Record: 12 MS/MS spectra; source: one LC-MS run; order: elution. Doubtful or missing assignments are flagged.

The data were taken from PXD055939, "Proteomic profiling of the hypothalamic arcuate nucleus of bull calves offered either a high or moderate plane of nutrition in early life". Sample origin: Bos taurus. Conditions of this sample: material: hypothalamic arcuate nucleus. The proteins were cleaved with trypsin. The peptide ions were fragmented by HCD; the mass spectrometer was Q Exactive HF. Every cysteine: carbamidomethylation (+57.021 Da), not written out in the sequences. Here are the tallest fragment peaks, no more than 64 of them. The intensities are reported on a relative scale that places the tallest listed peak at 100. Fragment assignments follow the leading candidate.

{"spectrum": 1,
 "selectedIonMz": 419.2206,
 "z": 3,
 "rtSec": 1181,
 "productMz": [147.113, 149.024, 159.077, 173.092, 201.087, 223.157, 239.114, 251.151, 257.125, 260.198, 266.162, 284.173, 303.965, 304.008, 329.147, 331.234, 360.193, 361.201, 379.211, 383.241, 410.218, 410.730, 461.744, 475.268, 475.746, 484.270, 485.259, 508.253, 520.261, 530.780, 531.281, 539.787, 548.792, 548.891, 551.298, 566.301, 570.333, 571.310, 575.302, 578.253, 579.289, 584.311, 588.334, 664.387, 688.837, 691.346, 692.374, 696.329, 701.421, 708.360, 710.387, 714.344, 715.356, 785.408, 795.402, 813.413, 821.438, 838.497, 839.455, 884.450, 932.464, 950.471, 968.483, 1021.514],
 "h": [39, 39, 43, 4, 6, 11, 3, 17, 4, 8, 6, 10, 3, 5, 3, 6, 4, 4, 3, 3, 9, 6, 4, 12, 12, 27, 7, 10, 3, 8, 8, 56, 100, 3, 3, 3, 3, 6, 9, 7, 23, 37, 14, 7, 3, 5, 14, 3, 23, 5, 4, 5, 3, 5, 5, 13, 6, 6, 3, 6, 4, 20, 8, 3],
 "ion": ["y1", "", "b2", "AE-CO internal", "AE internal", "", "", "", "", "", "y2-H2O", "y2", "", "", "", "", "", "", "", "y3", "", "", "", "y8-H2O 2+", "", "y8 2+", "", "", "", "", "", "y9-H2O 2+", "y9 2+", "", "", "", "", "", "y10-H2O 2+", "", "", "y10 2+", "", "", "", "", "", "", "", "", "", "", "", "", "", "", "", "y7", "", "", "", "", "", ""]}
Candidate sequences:
1. SAEEAVREVHK selected as M+1 - 99%
Chemical formula: C52H87N17O19
Bond coverage: 7 of 10
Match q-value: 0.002
Protein's organism: Bos taurus
Neutral mass: 1254.640 Da (M+1 peak)

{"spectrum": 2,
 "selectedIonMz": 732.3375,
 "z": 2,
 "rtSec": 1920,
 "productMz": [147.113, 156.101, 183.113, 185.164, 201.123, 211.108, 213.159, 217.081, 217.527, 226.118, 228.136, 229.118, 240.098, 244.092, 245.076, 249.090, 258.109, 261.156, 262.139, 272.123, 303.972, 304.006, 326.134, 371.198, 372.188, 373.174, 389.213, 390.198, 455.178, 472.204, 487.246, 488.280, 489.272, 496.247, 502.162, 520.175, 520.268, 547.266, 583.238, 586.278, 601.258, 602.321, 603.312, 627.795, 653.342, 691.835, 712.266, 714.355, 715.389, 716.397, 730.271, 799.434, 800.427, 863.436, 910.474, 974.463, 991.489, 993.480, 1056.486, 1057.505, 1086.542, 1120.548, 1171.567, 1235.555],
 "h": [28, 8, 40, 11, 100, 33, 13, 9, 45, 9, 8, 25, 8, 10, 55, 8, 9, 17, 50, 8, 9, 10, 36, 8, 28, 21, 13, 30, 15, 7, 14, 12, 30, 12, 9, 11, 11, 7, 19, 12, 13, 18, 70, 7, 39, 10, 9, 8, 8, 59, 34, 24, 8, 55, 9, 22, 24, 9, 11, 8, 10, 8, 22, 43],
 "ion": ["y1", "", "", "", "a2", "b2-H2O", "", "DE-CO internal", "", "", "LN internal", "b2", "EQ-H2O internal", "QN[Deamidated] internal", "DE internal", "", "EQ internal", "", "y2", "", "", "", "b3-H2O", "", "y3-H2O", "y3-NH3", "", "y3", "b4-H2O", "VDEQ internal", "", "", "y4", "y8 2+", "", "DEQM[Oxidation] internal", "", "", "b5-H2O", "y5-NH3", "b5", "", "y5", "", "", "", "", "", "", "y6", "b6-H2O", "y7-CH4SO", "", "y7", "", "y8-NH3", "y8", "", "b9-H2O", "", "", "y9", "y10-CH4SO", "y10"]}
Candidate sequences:
1. EVDEQM[Oxidation]LNVQN[Deamidated]K - 85%
2. EVDEQM[Oxidation]LNVQ[Deamidated]NK - 10%
Chemical formula: C59H98N16O25S
Bond coverage: 10 of 11
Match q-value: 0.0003
Neutral mass: 1462.660 Da

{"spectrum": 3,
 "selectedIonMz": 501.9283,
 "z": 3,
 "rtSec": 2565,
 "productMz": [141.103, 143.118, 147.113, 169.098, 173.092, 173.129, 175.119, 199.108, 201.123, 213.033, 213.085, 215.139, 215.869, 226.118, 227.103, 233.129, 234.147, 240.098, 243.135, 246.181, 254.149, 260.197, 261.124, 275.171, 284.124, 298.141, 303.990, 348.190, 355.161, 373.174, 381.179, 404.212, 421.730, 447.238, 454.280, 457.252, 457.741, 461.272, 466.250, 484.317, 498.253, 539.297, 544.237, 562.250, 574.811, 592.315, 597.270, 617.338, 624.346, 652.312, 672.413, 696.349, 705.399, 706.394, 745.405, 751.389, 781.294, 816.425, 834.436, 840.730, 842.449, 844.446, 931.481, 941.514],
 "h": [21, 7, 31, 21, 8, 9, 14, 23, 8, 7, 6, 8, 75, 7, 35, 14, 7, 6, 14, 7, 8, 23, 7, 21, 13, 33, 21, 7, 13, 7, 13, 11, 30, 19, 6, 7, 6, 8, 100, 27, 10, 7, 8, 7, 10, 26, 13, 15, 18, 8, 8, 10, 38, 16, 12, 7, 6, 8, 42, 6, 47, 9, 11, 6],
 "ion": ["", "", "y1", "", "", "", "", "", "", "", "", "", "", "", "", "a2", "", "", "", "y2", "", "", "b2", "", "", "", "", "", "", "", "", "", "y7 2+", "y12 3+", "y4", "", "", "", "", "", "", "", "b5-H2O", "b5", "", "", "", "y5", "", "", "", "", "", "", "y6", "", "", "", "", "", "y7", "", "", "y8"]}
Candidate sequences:
1. YPEATVPQYHAVK selected as M+1 - 99%
Chemical formula: C70H103N17O20
Bond coverage: 9 of 12
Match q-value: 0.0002
Protein's organism: Bos taurus
Neutral mass: 1502.763 Da (M+1 peak)

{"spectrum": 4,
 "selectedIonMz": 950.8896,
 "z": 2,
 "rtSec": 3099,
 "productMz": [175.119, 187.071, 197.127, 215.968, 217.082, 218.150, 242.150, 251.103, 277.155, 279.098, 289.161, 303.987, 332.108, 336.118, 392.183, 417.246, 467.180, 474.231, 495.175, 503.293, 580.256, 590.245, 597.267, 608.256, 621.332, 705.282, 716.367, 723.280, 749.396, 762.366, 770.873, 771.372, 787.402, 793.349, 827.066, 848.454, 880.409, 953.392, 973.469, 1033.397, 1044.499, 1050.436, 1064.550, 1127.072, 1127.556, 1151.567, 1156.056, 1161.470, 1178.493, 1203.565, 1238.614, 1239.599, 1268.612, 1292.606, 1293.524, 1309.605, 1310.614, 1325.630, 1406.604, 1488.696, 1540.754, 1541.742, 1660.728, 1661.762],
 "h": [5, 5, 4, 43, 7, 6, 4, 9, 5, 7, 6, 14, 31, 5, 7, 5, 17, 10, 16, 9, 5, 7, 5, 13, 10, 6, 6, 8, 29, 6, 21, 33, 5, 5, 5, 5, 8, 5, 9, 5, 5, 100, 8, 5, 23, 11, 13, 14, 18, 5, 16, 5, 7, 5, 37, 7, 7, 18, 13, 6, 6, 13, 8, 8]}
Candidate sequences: none found
Neutral mass: 1899.765 Da

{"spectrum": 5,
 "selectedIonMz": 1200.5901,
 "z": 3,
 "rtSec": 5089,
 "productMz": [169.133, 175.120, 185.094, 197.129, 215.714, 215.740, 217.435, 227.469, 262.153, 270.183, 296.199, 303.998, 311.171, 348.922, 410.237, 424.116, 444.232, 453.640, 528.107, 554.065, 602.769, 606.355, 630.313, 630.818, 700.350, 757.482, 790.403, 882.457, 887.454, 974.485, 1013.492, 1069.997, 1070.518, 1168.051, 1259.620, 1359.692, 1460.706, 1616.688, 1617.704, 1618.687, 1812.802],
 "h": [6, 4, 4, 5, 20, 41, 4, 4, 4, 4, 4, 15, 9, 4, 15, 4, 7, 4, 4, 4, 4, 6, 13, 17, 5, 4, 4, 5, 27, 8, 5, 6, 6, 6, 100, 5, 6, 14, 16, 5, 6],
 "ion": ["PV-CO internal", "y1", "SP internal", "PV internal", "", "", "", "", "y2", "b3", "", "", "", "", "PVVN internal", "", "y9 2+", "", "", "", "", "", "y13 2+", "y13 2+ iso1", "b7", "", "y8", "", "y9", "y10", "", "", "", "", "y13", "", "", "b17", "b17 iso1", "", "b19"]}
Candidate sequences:
1. VGLVEDSPSTTGDGDDAPVVNLTVPSTSPPSSSGLSR selected as M+2 - 90%
Chemical formula: C150H245N41O61
Bond coverage: 10 of 36
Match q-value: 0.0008
Protein's organism: Bos taurus
Neutral mass: 3598.748 Da (M+2 peak)

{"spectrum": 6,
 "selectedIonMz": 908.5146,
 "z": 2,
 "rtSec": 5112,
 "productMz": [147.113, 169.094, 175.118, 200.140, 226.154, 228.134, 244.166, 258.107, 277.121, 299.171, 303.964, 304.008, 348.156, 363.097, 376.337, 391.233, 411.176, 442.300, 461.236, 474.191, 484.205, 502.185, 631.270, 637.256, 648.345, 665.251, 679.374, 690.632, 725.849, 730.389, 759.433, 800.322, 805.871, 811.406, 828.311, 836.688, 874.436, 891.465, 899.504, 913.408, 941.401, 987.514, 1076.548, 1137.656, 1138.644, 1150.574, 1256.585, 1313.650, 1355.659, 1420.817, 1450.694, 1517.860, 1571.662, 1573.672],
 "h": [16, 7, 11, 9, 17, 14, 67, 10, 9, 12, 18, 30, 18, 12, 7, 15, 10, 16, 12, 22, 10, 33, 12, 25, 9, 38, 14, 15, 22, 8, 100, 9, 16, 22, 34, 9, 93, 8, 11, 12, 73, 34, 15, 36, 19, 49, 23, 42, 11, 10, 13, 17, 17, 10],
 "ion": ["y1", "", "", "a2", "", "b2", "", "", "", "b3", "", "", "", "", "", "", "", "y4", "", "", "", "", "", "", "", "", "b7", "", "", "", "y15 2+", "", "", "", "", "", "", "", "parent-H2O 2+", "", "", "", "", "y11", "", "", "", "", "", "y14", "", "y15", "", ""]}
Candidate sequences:
1. QVAPPSVPGLEAEVPVVK - 85%
Chemical formula: C83H138N20O25
Bond coverage: 6 of 17
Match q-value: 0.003
Protein's organism: Bos taurus
Neutral mass: 1815.015 Da
Termini: one end was not made by the enzyme

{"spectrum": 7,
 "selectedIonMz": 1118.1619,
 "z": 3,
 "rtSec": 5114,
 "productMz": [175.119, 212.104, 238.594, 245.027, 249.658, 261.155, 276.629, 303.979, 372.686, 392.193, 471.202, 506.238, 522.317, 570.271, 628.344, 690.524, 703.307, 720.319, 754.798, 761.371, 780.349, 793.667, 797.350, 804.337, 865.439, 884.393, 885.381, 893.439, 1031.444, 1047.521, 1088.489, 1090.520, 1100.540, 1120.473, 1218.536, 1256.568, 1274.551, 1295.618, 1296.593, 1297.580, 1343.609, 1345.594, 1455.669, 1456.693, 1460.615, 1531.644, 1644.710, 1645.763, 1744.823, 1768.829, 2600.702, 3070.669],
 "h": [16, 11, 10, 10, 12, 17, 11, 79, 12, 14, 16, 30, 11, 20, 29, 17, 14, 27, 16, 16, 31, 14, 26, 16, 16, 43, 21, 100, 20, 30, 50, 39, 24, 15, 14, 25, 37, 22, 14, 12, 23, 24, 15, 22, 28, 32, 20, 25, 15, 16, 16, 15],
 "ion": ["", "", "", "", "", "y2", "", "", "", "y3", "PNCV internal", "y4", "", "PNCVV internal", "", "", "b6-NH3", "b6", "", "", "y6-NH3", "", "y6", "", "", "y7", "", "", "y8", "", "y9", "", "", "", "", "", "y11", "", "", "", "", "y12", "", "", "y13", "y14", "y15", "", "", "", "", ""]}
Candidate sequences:
1. SEFDQIDTSNPNCVVIADAGEGFSYQNMNK selected as M+2 - 90%
Chemical formula: C141H212N38O53S2
Bond coverage: 13 of 29
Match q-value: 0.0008
Protein's organism: Bos taurus
Neutral mass: 3351.464 Da (M+2 peak)

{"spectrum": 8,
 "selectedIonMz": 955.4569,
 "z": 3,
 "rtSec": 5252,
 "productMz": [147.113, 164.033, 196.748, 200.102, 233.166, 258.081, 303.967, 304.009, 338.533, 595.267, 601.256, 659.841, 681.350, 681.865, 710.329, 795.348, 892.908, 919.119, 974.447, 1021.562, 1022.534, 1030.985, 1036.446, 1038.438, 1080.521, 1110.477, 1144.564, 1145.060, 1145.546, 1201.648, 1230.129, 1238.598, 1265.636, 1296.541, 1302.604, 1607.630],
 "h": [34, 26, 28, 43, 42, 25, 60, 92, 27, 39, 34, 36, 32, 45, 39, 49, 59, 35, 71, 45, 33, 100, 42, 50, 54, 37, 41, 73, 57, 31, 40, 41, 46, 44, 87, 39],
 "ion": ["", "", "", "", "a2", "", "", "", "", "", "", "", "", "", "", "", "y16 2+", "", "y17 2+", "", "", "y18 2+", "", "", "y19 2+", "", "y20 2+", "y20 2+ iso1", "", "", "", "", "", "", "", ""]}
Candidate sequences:
1. FIEDAQVLYSSEAFPTNFRDSEAAR selected as M+1 - 60%
Neutral mass: 2863.349 Da (M+1 peak)

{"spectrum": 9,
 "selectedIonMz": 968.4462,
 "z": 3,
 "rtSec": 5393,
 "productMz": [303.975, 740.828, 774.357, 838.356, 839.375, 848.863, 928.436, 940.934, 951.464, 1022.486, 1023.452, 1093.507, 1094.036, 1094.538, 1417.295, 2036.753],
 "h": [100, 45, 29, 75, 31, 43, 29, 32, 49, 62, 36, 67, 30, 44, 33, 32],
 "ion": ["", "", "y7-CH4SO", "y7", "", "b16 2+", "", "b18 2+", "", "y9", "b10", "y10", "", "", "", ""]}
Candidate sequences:
1. SEPSSPDHVSSTIEQDLAALDAEM[Oxidation]TQK selected as M+1 - 60%
Neutral mass: 2902.317 Da (M+1 peak)

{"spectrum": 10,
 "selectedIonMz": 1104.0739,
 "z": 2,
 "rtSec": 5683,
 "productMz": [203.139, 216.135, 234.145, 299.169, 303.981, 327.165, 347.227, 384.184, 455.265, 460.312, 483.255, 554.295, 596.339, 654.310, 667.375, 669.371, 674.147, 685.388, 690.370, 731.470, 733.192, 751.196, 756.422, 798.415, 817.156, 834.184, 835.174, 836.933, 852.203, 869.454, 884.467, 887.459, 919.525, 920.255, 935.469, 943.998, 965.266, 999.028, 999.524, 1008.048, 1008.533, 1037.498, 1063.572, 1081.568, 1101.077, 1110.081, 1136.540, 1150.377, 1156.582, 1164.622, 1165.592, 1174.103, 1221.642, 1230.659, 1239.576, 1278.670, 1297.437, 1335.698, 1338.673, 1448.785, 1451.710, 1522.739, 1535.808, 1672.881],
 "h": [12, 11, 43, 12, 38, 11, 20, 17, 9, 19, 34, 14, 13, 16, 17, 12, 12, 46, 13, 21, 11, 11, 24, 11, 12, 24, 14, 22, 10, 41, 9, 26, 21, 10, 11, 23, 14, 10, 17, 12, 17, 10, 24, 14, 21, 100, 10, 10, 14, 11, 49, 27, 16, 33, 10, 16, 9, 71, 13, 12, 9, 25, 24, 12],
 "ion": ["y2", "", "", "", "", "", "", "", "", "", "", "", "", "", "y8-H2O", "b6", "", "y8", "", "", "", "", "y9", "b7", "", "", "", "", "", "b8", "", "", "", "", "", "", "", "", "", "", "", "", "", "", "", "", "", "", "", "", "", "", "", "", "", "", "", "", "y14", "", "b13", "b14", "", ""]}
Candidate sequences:
1. WLVQAAEAPEQEVAPTGAGVLA - 90%
Chemical formula: C99H155N25O32
Bond coverage: 6 of 21
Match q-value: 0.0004
Protein's organism: Bos taurus
Neutral mass: 2206.133 Da
Termini: one end was not made by the enzyme

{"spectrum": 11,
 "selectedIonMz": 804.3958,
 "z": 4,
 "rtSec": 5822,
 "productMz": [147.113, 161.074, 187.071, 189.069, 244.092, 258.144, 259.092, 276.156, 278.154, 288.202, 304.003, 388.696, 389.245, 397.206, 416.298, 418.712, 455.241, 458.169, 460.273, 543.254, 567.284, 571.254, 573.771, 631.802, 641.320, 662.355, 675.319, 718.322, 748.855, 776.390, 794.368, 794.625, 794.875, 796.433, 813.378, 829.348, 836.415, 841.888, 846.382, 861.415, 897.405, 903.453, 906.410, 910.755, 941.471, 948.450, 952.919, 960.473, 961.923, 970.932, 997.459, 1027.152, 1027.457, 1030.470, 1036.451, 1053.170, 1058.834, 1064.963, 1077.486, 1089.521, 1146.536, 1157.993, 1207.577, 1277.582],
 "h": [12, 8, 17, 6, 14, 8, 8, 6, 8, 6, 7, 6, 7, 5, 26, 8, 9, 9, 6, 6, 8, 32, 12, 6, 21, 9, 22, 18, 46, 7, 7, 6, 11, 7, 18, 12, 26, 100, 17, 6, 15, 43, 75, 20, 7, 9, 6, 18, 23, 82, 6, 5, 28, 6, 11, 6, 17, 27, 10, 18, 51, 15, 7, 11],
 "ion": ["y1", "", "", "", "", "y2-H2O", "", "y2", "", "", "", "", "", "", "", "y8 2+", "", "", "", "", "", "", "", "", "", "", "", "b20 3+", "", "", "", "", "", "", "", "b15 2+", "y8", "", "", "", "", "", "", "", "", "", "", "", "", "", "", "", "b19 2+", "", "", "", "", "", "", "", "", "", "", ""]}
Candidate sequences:
1. DCFIVYQ[Deamidated]GHHGDVGAPIADVILPGAAYTEK - 45%
Neutral mass: 3213.554 Da

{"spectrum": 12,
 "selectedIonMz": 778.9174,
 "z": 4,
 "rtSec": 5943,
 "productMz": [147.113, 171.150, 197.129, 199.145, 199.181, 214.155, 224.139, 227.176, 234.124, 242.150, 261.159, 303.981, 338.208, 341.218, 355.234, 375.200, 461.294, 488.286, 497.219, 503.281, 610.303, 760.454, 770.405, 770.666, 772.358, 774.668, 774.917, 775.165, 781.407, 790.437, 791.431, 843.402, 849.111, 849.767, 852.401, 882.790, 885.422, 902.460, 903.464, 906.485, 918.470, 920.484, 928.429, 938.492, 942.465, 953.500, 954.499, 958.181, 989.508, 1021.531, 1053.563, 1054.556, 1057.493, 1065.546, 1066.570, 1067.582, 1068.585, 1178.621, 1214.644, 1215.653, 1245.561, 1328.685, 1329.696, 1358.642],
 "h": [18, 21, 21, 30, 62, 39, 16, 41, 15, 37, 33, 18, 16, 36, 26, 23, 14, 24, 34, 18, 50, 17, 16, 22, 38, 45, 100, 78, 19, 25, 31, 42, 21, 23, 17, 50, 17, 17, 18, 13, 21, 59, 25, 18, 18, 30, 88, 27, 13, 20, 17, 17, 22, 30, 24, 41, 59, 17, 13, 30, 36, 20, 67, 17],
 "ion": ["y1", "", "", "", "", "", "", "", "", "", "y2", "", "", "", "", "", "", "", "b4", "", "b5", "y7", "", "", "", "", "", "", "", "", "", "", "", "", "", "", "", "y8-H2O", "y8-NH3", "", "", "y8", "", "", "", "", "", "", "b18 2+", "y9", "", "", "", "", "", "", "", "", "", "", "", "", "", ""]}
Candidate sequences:
1. DHMLIPVSNSELEKVDGLLTCSSVLINK selected as M+1 - 90%
Chemical formula: C134H227N35O45S2
Bond coverage: 8 of 27
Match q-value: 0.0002
Protein's organism: Bos taurus
Neutral mass: 3111.640 Da (M+1 peak)